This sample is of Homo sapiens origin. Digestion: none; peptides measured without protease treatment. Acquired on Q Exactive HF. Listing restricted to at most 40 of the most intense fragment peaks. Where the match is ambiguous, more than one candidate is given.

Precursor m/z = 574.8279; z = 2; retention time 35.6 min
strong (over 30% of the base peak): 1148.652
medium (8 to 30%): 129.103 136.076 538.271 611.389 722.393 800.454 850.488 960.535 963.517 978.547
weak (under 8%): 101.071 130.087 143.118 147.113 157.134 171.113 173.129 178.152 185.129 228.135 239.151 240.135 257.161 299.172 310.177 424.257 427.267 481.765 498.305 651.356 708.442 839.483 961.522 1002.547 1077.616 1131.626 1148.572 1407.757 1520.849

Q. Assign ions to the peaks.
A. Q immonium = 101.071, y1-H2O = 129.103, y1-NH3 = 130.087, Y immonium = 136.076, a2 = 143.118, y1 = 147.113, int. AI-CO = 157.134, b2 = 171.113, int. AI = 185.129, int. VQ = 228.135, int. QK = 257.161, b3 = 299.172, y2 = 310.177, b4 = 427.267, b5 = 498.305, y4 = 538.271, b6 = 611.389, y5 = 651.356, b7 = 708.442, y6 = 722.393, b8 = 839.483, y7 = 850.488, y8-NH3 = 961.522, y8 = 978.547, b9 = 1002.547, y9 = 1077.616, parent = 1148.652

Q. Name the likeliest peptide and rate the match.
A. AVQKAIPMYK (prob. 0.99)

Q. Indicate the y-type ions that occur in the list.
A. y1, y2, y4, y5, y6, y7, y8 and y9.